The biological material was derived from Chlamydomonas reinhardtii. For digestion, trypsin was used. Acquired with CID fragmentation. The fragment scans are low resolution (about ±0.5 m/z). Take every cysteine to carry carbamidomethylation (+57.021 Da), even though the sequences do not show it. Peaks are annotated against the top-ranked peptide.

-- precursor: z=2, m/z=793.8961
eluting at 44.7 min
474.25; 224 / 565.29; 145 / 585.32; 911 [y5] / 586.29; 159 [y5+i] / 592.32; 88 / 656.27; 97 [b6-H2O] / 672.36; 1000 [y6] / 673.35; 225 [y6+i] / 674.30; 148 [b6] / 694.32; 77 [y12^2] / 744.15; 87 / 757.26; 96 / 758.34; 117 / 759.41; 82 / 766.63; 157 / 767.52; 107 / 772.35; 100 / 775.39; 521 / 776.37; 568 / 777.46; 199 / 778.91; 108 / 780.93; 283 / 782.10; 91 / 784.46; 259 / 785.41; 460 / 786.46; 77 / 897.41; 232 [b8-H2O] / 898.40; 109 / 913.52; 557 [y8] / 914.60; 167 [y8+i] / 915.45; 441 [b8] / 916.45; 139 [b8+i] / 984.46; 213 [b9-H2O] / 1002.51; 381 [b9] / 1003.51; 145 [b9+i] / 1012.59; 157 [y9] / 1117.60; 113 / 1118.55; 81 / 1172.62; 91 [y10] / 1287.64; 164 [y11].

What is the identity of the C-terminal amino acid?
Arginine, R.

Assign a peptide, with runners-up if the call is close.
EAVDCVQLSPEALR
Match probability: 99%

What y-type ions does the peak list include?
y5, y6, y8, y9, y10, y11 and y12.

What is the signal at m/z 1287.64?
m/z 1287.64 is y11: the last 11 residues (DCVQLSPEALR), charge 1+.

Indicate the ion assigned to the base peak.
The ion at m/z 672.36 is y6, corresponding to the last 6 residues (SPEALR), charge 1+.

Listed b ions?
b6, b8 and b9.